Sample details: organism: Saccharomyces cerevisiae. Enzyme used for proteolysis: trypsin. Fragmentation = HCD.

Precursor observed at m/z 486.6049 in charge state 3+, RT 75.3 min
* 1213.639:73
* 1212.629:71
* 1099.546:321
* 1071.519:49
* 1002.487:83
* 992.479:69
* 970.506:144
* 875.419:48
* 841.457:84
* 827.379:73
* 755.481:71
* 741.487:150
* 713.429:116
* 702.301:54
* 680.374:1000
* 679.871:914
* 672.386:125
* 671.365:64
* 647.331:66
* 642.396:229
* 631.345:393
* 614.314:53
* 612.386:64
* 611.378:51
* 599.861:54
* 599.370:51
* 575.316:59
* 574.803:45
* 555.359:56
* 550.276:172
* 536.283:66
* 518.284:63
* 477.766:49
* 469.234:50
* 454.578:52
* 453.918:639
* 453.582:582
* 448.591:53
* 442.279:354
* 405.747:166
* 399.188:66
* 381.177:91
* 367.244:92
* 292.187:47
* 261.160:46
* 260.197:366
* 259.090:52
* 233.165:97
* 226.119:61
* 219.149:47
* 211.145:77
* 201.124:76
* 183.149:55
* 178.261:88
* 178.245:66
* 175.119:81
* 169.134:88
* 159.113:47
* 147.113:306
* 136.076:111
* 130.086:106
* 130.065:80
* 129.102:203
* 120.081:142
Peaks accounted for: y11++ isotope 680.374; y11++ 679.871; y11+++ isotope 453.918; y11+++ 453.582; y10++ 631.345; y2 260.197; y1 147.113; y1-H2O 129.102; F immonium 120.081; y1-NH3 130.086; int. PLR 367.244; a2 169.134; y5 647.331; y11-NH3++ 671.365; y4 518.284; y9++ 574.803
Proposed sequence: VPLRPFTEEEIK
How sure: firm, 99%
Modified residues: none
Monoisotopic mass: 1456.7926 Da
Explained intensity: 54%
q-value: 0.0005
Observed mass: 1456.793 Da
Residues whose order the peaks leave open: R4-T7